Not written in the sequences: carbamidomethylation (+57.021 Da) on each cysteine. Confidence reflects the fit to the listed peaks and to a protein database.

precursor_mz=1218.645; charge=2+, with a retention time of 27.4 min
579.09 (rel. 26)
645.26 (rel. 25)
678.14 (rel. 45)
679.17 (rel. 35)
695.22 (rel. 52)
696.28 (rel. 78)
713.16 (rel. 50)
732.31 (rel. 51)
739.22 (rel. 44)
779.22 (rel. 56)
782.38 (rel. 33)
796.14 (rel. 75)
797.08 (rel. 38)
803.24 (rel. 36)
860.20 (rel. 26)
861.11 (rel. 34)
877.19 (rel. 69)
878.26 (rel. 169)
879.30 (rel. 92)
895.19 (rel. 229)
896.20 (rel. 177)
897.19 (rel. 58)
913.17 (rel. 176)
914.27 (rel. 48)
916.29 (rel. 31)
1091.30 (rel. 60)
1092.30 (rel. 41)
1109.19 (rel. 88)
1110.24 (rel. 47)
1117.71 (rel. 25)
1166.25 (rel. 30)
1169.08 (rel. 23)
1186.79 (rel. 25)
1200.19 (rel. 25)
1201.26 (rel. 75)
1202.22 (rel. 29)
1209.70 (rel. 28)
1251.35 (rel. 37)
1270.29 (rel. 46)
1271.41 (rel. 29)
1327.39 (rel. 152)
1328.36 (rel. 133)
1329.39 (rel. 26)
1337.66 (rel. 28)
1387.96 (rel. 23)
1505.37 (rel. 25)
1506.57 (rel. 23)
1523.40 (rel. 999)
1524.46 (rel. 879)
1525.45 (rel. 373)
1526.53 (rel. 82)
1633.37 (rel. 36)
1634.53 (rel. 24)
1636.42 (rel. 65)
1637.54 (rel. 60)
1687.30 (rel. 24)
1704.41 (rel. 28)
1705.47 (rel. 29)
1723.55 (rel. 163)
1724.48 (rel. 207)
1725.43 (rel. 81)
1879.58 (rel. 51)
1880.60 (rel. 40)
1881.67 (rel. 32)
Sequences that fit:
  SNGGQLGVSIPVGPGSILASYAYTK: 0.90
Explained intensity: 61% | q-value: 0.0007 | Neutral mass: 2435.275 Da
Assignments:
579.09 (rel. 26) [unassigned]
645.26 (rel. 25) [unassigned]
678.14 (rel. 45) [unassigned]
679.17 (rel. 35) [unassigned]
695.22 (rel. 52) [unassigned]
696.28 (rel. 78) [unassigned]
713.16 (rel. 50) [b8]
732.31 (rel. 51) [unassigned]
739.22 (rel. 44) [unassigned]
779.22 (rel. 56) [unassigned]
782.38 (rel. 33) [unassigned]
796.14 (rel. 75) [unassigned]
797.08 (rel. 38) [unassigned]
803.24 (rel. 36) [y7]
860.20 (rel. 26) [unassigned]
861.11 (rel. 34) [unassigned]
877.19 (rel. 69) [unassigned]
878.26 (rel. 169) [unassigned]
879.30 (rel. 92) [unassigned]
895.19 (rel. 229) [b10-H2O]
896.20 (rel. 177) [unassigned]
897.19 (rel. 58) [unassigned]
913.17 (rel. 176) [b10]
914.27 (rel. 48) [b10 M+1]
916.29 (rel. 31) [y8]
1091.30 (rel. 60) [b12-H2O]
1092.30 (rel. 41) [unassigned]
1109.19 (rel. 88) [b12]
1110.24 (rel. 47) [b12 M+1]
1117.71 (rel. 25) [unassigned]
1166.25 (rel. 30) [b13]
1169.08 (rel. 23) [unassigned]
1186.79 (rel. 25) [unassigned]
1200.19 (rel. 25) [unassigned]
1201.26 (rel. 75) [unassigned]
1202.22 (rel. 29) [unassigned]
1209.70 (rel. 28) [unassigned]
1251.35 (rel. 37) [unassigned]
1270.29 (rel. 46) [y12]
1271.41 (rel. 29) [y12 M+1]
1327.39 (rel. 152) [y13]
1328.36 (rel. 133) [y13 M+1]
1329.39 (rel. 26) [unassigned]
1337.66 (rel. 28) [unassigned]
1387.96 (rel. 23) [unassigned]
1505.37 (rel. 25) [y15-H2O]
1506.57 (rel. 23) [unassigned]
1523.40 (rel. 999) [y15]
1524.46 (rel. 879) [y15 M+1]
1525.45 (rel. 373) [unassigned]
1526.53 (rel. 82) [unassigned]
1633.37 (rel. 36) [unassigned]
1634.53 (rel. 24) [unassigned]
1636.42 (rel. 65) [y16]
1637.54 (rel. 60) [y16 M+1]
1687.30 (rel. 24) [unassigned]
1704.41 (rel. 28) [unassigned]
1705.47 (rel. 29) [unassigned]
1723.55 (rel. 163) [y17]
1724.48 (rel. 207) [y17 M+1]
1725.43 (rel. 81) [unassigned]
1879.58 (rel. 51) [y19]
1880.60 (rel. 40) [y19 M+1]
1881.67 (rel. 32) [unassigned]

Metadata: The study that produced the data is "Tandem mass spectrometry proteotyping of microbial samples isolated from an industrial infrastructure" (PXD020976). enzyme=trypsin. The experiment used LTQ Orbitrap as its mass spectrometer. MS2 resolution: low (0.5 m/z tolerance).